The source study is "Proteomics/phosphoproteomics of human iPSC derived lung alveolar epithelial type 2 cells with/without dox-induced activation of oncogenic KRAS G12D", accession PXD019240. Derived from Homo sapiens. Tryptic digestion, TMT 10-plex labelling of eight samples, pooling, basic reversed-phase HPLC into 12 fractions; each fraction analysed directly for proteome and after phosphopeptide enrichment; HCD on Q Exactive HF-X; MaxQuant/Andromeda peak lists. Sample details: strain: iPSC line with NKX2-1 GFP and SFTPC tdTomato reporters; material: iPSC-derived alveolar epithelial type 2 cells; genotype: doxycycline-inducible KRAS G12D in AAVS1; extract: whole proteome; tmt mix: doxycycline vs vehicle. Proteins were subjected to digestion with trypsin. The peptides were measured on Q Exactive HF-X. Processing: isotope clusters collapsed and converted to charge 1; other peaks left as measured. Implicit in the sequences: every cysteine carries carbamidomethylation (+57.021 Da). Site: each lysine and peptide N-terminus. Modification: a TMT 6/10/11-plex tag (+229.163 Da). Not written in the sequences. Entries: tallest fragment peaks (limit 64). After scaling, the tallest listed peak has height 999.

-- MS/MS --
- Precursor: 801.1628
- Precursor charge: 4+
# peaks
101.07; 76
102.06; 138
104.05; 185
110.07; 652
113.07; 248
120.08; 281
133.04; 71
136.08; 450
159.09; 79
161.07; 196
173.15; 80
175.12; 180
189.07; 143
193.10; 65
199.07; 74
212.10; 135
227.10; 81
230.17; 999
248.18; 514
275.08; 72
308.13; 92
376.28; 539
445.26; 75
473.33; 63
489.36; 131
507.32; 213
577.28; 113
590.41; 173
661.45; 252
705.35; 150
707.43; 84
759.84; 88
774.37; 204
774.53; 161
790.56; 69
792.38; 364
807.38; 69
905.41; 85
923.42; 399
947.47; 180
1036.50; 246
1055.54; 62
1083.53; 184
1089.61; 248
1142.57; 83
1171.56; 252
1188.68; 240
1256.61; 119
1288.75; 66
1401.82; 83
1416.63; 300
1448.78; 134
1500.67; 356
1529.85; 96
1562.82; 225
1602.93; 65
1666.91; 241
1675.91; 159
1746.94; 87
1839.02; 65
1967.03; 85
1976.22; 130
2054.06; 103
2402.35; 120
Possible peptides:
1. SQMESMLISGYALNCVVGSQGMPKR	fairly high
Modifications: only the fixed ones
Formula: C130[13C]8H231N35[15N]2O41S4
Calculated mass: 3200.6220 Da
Explained intensity: 35%
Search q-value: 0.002
Protein match: T-complex protein 1 subunit alpha (TCP1, P17987)
Precursor neutral mass: 3200.622 Da
Stretches of unproven order: S1-Q2, M3-E4, I8-V16, G18-K24
Labelled peaks:
175.12 → y1 +R
1089.61 → y8
1188.68 → y9 +V
445.26 → b2 +SQ
705.35 → b4 +ME
792.38 → b5 +S
923.42 → b6 +M
1036.50 → b7 +L
774.37 → b5-H2O
905.41 → b6-H2O
308.13 → internal-SGY
101.07 → imm Q
102.06 → imm E
104.05 → imm M
133.04 → imm C(cam)
136.08 → imm Y
230.17 → cleaved tag